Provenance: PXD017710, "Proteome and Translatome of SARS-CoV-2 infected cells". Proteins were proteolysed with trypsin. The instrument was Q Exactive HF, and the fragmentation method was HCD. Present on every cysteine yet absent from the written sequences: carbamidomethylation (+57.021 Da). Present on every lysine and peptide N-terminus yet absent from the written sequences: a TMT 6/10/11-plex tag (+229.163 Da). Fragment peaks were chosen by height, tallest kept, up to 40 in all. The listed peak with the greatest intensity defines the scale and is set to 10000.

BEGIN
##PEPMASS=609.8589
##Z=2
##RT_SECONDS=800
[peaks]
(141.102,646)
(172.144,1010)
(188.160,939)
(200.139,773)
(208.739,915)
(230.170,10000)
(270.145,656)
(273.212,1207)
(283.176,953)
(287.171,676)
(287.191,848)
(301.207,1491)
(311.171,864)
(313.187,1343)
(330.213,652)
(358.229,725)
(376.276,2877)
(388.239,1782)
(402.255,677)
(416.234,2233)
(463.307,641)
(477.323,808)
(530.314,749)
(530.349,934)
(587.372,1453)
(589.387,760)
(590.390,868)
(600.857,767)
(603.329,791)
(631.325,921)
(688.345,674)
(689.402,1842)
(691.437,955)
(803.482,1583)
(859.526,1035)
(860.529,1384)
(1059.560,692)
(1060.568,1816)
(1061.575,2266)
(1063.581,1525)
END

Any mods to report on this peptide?
None.

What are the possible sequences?
GEPTQTK
Probability: 0.98

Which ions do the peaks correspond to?
m/z 230.170: tag ion
m/z 376.276: y1
m/z 416.234: b2
m/z 689.402: y4-NH3
m/z 388.239: a2
m/z 803.482: y5
m/z 587.372: y3-H2O
m/z 287.191: b1
m/z 477.323: y2
m/z 600.857: parent-H2O²⁺